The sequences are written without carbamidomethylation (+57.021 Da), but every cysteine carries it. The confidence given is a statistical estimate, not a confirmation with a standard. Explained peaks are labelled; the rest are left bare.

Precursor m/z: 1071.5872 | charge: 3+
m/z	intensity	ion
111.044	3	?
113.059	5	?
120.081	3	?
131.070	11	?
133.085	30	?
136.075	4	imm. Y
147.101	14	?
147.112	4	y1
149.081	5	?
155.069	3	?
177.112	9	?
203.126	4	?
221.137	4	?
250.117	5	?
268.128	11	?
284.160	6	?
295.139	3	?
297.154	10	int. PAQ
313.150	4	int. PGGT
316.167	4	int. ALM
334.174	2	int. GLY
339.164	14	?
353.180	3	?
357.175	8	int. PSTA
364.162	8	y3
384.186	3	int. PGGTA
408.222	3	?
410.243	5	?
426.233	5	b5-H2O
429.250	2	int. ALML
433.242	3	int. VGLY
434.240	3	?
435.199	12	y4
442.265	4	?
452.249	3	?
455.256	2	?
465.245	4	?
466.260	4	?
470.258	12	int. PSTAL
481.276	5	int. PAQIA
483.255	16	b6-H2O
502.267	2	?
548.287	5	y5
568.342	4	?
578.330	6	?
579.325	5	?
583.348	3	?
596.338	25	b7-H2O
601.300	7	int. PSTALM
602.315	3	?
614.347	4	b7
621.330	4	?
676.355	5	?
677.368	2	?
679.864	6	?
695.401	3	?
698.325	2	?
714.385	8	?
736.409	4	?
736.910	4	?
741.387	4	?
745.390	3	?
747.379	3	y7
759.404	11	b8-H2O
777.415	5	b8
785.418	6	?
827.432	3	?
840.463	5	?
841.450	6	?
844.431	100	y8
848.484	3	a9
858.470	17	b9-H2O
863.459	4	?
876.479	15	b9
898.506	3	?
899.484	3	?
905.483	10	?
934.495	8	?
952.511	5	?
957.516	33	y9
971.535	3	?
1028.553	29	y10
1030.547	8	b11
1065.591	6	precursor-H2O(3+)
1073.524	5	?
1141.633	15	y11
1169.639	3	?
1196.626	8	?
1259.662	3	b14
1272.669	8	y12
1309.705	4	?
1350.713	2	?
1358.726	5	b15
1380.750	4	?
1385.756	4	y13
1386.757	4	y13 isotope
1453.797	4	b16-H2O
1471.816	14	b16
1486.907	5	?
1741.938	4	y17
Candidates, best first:
1. SIGSVGLYVPGGTAVLPSTALMLAIPAQIAGCK (very high)
Modifications: only the fixed ones
Monoisotopic mass: 3211.7349 Da
Precursor mass error: +1.5 ppm
Explained intensity: 58%
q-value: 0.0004
Observed mass: 3211.740 Da

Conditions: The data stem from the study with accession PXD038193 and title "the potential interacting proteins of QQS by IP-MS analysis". Taxonomy: Arabidopsis thaliana. Recorded for this sample: material: anthers; time: flower stage 12-15; genotype: QQS overexpression (35S:QQS-Flag); extract: anti-FLAG immunoprecipitation. Proteolytic enzyme: trypsin. Spectra from LTQ, fragmentation method HCD.